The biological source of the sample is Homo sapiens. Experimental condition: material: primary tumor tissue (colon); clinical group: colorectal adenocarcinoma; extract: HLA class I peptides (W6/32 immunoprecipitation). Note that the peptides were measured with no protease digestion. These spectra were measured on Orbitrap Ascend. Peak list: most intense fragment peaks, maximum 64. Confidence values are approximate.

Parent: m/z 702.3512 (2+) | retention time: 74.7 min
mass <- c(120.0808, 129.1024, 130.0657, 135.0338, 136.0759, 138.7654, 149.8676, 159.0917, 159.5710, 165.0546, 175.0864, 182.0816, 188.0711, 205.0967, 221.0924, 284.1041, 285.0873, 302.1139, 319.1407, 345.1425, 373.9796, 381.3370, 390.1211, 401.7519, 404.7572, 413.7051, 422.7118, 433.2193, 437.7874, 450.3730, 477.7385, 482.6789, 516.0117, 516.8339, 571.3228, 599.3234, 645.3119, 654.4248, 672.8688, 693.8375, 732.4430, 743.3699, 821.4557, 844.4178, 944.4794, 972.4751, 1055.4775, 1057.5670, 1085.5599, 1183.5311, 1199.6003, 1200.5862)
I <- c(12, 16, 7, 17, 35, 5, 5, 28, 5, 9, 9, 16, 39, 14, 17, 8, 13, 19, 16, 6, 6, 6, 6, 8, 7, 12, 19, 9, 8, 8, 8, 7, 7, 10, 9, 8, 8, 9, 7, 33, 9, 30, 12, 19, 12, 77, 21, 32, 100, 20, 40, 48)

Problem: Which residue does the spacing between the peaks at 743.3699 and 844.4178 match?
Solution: The match is threonine (T): gap 101.0479, residue mass 101.0477.

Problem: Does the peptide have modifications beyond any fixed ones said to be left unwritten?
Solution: No, nothing to report.

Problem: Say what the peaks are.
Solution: [(205.0967, "y1"), (319.1407, "y2"), (571.3228, "b5"), (743.3699, "b7"), (844.4178, "b8"), (422.7118, "b8++"), (972.4751, "b9"), (1085.5599, "b10"), (1199.6003, "b11"), (302.1139, "y2-NH3"), (413.7051, "b8-H2O++"), (477.7385, "b9-H2O++"), (944.4794, "a9"), (1057.5670, "a10"), (693.8375, "p-NH3++"), (345.1425, "internal DTQ"), (159.0917, "immonium W")]

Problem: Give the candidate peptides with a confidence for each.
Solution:
  RALTEGDTQLNW [near certain]

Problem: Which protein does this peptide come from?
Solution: Twisted gastrulation protein homolog 1 (TWSG1, Q9GZX9), residues 105 to 116.